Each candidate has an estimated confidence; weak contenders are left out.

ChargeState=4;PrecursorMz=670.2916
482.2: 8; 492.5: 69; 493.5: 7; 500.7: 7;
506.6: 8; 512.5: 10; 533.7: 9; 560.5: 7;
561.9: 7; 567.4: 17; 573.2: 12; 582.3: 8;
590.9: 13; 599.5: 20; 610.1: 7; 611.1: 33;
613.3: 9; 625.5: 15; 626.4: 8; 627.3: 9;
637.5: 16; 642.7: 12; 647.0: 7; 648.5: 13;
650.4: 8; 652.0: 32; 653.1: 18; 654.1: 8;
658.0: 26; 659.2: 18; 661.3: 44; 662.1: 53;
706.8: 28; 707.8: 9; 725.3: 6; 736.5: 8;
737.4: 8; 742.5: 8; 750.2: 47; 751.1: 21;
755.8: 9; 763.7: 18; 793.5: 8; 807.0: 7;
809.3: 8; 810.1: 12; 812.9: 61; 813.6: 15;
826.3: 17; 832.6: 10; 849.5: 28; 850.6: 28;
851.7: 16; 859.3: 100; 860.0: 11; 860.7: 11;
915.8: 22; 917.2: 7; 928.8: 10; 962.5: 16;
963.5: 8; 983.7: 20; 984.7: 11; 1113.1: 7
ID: NEM(ox)DDDLLW(diox)SASDDLGHGFHTVR [0.40]
Peak assignments: 512.5 y4 or y9 2+ | 611.1 y16 3+ | 627.3 y11 2+ | 725.3 y19 3+ | 736.5 b6 | 750.2 y14 2+ | 859.3 y15 2+ | 915.8 y16 2+ | 962.5 b8 | 963.5 b8 isotope

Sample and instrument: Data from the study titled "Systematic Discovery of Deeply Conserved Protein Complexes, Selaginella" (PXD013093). Organism: Selaginella moellendorffii. Recorded for this sample: run type: fraction series; material: green tissue; extract: native protein extract, size exclusion chromatography; fraction: SEC fraction 03. Digestion of the proteins employed trypsin. Tandem mass spectra were obtained on Orbitrap Fusion Lumos. Fragments were measured at unit resolution, so match them within 0.5 m/z.